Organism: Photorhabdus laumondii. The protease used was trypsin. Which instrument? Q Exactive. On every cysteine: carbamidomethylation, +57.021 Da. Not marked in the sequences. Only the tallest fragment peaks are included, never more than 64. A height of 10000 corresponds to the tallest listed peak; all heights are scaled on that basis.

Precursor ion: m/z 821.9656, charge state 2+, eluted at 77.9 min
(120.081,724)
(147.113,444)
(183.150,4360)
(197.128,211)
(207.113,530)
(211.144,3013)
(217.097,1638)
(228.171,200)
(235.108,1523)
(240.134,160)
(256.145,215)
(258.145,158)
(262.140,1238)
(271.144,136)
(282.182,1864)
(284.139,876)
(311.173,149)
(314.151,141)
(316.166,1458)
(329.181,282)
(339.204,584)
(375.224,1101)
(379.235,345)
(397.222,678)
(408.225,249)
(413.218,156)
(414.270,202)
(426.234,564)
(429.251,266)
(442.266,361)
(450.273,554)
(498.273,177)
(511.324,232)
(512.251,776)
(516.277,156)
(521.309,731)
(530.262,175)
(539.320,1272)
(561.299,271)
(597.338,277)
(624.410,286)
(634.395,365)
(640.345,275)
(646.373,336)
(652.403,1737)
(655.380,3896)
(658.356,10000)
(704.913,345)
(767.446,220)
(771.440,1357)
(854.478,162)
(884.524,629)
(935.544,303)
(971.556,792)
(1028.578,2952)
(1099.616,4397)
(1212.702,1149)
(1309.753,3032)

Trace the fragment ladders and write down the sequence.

Taking the precursor at m/z 821.9656 with its charge of 2+, we get a neutral mass of 1641.917 Da.

y ladder as read from the C-terminus, with water plus a proton (19.018) as the base:
y1 147.113: +128.095 = K
y2 262.140: +115.027 = D
y3 375.224: +113.084 = L/I
y4 561.299: +186.075 = W
y5 658.356: +97.057 = P
y6 771.440: +113.084 = L/I
y7 884.524: +113.084 = L/I
y8 971.556: +87.032 = S
y9 1028.578: +57.022 = G
y10 1099.616: +71.038 = A
y11 1212.702: +113.086 = L/I
y12 1309.753: +97.051 = P
The whole peptide (MH+) lies 333.17 above the last y ion, matching a stretch of undetermined residues

Sequence with mass gaps: <gap 333.17>PLAGSLLPWLDK. I and L are not distinguished.

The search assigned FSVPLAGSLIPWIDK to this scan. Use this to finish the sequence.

The gap of 333.17 is FSV, calculated 333.169.
Whole peptide: calculated 1641.913 Da, measured 1641.917.

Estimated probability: 99%
Fragment matches: 658.356 (y5); 1099.616 (y10); 183.150 (int. PL-28); 655.380 (y12(2+)); 1309.753 (y12); 211.144 (int. PL); 1028.578 (y9); 282.182 (int. PLA); 217.097 (b2-18); 235.108 (b2); 316.166 (b3-18); 771.440 (y6); 539.320 (int. PLAGSL); 262.140 (y2); 1212.702 (y11); 375.224 (y3); 284.139 (int. PW); 971.556 (y8); 512.251 (int. PWID); 120.081 (immonium F); 397.222 (int. IPW); 884.524 (y7); 339.204 (int. PLAG); 426.234 (int. PLAGS); 207.113 (a2); 147.113 (y1); 704.913 (y13(2+)); 646.373 (y12-18(2+)); 329.181 (int. LAGS); 597.338 (b6-18); 640.345 (y5-18); 561.299 (y4); 256.145 (int. PW-28); 197.128 (int. VP); 854.478 (b9-18); 240.134 (int. GSL-18); 258.145 (int. GSL); 413.218 (b4-18)